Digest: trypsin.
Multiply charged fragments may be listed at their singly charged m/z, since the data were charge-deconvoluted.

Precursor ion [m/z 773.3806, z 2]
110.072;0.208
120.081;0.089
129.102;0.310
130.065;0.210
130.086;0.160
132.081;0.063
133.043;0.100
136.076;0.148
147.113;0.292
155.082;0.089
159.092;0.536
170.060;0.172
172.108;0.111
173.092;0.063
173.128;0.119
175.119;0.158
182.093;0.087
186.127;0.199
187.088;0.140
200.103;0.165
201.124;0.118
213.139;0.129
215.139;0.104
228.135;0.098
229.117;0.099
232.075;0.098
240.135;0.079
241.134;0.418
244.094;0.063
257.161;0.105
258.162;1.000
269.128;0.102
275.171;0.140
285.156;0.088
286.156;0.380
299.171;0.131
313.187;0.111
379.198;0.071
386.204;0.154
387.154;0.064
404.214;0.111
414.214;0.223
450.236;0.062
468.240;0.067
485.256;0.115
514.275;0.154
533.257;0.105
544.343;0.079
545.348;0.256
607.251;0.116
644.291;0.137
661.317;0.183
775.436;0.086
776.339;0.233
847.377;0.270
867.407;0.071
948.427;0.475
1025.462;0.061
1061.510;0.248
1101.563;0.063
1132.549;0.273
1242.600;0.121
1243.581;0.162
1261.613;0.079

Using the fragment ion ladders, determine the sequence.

The 2+ precursor at m/z 773.3806 corresponds to a neutral mass of 1544.747 Da.

y series | from C-terminus | start H2O + H+ (19.018):
y1 147.113: +128.095 = K
y2 275.171: +128.058 = Q
y3 404.214: +129.043 = E
y4 533.257: +129.043 = E
y5 661.317: +128.060 = Q
y6 776.339: +115.022 = D
y7 847.377: +71.038 = A
y8 948.427: +101.050 = T
y9 1061.510: +113.083 = L/I
y10 1132.549: +71.039 = A
From the last y ion to the whole peptide (MH+): 413.20 = a gap of unknown composition

b series (read from the N-terminus; start 1.007, a proton):
b2 286.156: +285.149 = perhaps E + R, or V + W (order unknown)
b3 414.214: +128.058 = Q
b4 485.256: +71.042 = A

What the steps support is [gap 285.149]QALTADQEEQK; they leave the rest open. L is written for L/I.

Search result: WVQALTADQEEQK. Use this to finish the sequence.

The gap of 285.149 is WV, calculated 285.148.
The whole peptide comes to 1544.747 Da, against 1544.747 measured.

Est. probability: 0.99
Explained peaks:
mz,ion
147.11,y1
275.17,y2
404.21,y3
533.26,y4
661.32,y5
776.34,y6
847.38,y7
948.43,y8
1061.51,y9
1132.55,y10
286.16,b2
414.21,b3
485.26,b4
129.10,y1-H2O
130.09,y1-NH3
257.16,y2-H2O
386.20,y3-H2O
644.29,y5-NH3
1242.60,y11-H2O
1243.58,y11-NH3
258.16,a2
155.08,int(TA-H2O)
172.11,int(QA-CO)
173.09,int(TA)
200.10,int(QA)
215.14,int(LT)
228.14,int(VQ)
244.09,int(DQ)
299.17,int(VQA)
313.19,int(QAL)
387.15,int(QEE)
159.09,imm W